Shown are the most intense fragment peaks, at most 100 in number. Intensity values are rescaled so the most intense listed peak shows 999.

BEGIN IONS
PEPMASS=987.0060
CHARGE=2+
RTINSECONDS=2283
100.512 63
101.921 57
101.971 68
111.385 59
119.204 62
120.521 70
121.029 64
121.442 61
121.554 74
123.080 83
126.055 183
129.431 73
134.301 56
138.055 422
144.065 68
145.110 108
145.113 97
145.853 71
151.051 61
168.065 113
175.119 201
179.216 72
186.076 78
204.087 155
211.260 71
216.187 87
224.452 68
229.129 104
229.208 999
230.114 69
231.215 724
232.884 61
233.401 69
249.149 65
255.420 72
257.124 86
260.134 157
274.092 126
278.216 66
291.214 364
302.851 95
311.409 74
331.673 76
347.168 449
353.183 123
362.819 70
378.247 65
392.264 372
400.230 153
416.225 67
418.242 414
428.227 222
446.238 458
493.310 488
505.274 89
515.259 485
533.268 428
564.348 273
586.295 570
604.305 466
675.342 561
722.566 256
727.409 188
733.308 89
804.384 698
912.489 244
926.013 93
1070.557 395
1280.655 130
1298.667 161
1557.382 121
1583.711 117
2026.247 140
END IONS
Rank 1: (itraq4)-DSVSAAEVGTGQYATTK(itraq4) (almost certain)
Mods: an iTRAQ 4-plex tag on the N-terminus and an iTRAQ 4-plex tag on K17; Elemental formula: C78[13C]6H137N21[15N]2O31; Precursor mass error: -0.9 ppm; Matched intensity: 55%; Backbone bonds with an ion: 14 of 16; Measured neutral mass: 1971.997 Da
Annotation: b7+ (804.384), b5-H2O+ (586.295), b6+ (675.342), y3+ (493.310), b4-H2O+ (515.259), b5+ (604.305), b3+ (446.238), b2+ (347.168), b4+ (533.268), a3+ (418.242), y9+ (1070.557), y2+ (392.264), y1+ (291.214), y4+ (564.348), y7+ (912.489), b3-H2O+ (428.227), y5+ (727.409), y11+ (1298.667), b1+ (260.134), y11-H2O+ (1280.655), tag ion (145.110), a4+ (505.274), int SAA (230.114)

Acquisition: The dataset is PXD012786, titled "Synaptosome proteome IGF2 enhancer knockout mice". In terms of species, the sample is from Mus musculus. The proteins were cleaved with trypsin. Instrument = Q Exactive.